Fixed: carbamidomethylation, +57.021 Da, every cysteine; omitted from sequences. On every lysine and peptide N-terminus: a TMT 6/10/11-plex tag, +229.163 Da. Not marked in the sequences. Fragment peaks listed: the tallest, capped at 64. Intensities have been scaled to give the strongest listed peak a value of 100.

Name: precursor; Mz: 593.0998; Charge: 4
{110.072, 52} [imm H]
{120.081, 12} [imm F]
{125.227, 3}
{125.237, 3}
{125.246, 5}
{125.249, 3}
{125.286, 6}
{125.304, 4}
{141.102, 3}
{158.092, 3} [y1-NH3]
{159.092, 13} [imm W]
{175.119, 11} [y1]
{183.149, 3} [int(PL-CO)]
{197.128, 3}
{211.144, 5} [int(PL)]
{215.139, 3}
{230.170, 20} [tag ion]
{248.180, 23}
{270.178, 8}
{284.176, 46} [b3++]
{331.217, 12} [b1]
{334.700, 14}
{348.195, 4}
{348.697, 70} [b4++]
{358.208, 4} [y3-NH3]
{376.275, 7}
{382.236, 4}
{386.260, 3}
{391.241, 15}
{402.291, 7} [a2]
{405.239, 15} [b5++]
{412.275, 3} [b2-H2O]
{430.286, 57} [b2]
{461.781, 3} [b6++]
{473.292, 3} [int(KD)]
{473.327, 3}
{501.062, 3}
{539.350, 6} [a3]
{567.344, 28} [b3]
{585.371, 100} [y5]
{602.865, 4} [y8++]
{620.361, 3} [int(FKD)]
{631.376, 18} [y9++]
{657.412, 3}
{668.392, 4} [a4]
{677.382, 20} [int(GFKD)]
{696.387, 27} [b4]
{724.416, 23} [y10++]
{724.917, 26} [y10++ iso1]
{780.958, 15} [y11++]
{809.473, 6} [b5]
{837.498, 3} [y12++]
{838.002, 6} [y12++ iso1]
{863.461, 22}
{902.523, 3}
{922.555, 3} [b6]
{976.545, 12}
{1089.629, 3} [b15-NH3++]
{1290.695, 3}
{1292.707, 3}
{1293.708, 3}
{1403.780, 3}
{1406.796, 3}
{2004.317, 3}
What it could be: {"TVHEILWGFKDPLLSR": 0.99}
Modified residues: only the fixed ones; Chemical formula: C106[13C]8H179N25[15N]2O27; Monoisotopic mass: 2368.3673 Da; Mass error: +1.2 ppm; Bond coverage: 10 of 15; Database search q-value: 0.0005; Observed mass: 2368.370 Da

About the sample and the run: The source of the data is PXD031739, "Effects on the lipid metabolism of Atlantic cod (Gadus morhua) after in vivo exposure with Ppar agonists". Material from Gadus morhua was analysed. Recorded for this sample: material: liver. The protein sample was treated with trypsin for digestion. Acquisition details: instrument Q Exactive, fragmentation HCD.